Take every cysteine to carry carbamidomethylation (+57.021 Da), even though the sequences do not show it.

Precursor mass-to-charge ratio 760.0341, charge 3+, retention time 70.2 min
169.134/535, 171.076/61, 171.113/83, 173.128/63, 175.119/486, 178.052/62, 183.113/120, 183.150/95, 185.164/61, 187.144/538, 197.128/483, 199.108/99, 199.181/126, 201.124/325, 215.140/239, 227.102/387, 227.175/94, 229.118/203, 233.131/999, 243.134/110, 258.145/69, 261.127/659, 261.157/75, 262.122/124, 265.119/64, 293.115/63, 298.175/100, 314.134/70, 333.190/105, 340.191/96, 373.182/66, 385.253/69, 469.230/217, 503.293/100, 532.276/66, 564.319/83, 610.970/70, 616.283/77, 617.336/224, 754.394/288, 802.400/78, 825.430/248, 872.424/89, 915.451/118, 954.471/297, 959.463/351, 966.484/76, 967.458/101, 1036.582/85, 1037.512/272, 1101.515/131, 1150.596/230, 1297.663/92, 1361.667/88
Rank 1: M[Oxidation]LTSPELEFIM[Oxidation]EAHNGISAR
Conf.: confident
PTMs: oxidation on M1 and oxidation on M11 | Theoretical neutral mass: 2277.0770 Da | Mass error: +1.5 ppm | Source protein: phosphoenolpyruvate mutase (DPMN_014775, A0A9D4N7Y8) | Position in protein: 57-76 | Protein's organism: Dreissena polymorpha | Residues the ladder does not order: M1-L2, T3-S4, P5-E6, L7-E8, F9-I10, G16-I17, S18-A19
What each peak is: 175.119 is y1 +R, 333.190 is y3 +SA, 503.293 is y5 +GI, 617.336 is y6 +N, 754.394 is y7 +H, 825.430 is y8 +A, 954.471 is y9 +E, 1101.515 is y10 +M[Oxidation], 1361.667 is y12 +FI, 802.400 is y14^2+ +LE, 915.451 is y16^2+ +PE, 261.127 is b2 +M[Oxidation]L, 469.230 is y9-NH3^2+, 1037.512 is y10-CH4SO, 1150.596 is y11-CH4SO, 1297.663 is y12-CH4SO, 197.128 is b2-CH4SO, 298.175 is b3-CH4SO, 233.131 is a2, 258.145 is int(GIS), 314.134 is int(SPE)

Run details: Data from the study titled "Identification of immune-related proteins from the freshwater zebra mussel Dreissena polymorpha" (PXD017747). Source species: Dreissena polymorpha. Enzymatic digestion was performed using trypsin. MS used: Q Exactive HF.